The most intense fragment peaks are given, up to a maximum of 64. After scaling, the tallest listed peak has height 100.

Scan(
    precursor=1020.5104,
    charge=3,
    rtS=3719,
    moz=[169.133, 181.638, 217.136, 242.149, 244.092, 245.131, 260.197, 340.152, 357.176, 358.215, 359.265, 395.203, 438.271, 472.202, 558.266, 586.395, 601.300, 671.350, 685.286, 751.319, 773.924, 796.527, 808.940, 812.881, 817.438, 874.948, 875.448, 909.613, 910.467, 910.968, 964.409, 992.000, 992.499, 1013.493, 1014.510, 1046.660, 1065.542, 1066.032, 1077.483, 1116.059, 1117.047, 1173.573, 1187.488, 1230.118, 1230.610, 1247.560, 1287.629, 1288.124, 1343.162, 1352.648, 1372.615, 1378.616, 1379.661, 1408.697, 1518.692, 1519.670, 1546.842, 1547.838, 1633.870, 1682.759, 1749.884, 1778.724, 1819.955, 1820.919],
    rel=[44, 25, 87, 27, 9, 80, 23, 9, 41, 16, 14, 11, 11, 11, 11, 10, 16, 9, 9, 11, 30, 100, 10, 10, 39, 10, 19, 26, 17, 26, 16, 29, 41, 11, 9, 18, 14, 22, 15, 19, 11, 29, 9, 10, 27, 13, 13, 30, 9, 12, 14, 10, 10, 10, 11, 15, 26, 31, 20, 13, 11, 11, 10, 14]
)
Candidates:
* LMLQDLDTFYADSPC(cam)DQHLPLNLVIK, probability 99%
Modified residues: carbamidomethylation on C15 | Molecular formula: C137H215N33O42S2 | Explained intensity: 71% | Bond coverage: 18 of 25 | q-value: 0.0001 | Source protein: 1-phosphatidylinositol 3-phosphate 5-kinase FAB1 (FAB1, P34756) | Neutral mass: 3058.509 Da | Order taken from the database: L1-M2, P14-Q17, P20-L21, N22-L23, I25-K26
Assignments: 796.53 (y7) | 217.14 (a2) | 245.13 (b2) | 357.18 (int. LQD) | 992.50 (y17^2 13C) | 817.44 (y14^2) | 1547.84 (y13 13C) | 773.92 (y13^2) | 1288.12 (y22^2 13C) | 1173.57 (y20^2) | 992.00 (y17^2) | 242.15 (int. LQ) | 1230.61 (y21^2 13C) | 1546.84 (y13) | 909.61 (y8) | 910.97 (y16^2 13C) | 260.20 (y2) | 1633.87 (y14) | 875.45 (y15^2 13C) | 1116.06 (y19^2) | 1046.66 (y9) | 910.47 (y16^2) | 601.30 (b5) | 358.22 (b3) | 359.27 (y3) | 1065.54 (y18^2) | 1287.63 (y22^2) | 438.27 (int. LPLN) | 751.32 (int. PC(cam)DQHL) | 472.20 (int. QDLD) | 874.95 (y15^2) | 1230.12 (y21^2) | 586.40 (y5) | 244.09 (int. QD) | 1014.51 (parent-H2O^3)
Likely interfering peptide: EFEREDSAITSIYFDNENLDLYYGR (3+, m/z 1020.46): 395.20 (y3) | 558.27 (y4) | 671.35 (y5) | 1077.48 (b9) | 1518.69 (y12)

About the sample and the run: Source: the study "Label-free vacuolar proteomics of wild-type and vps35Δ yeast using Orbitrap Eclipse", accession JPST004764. Organism: Saccharomyces cerevisiae. Conditions of this sample: strain: BY4741; material: isolated vacuoles; genotype: vps35 deletion; time: stationary phase. Proteins were subjected to digestion with trypsin. Tandem mass spectra were obtained on Orbitrap Eclipse by means of HCD fragmentation.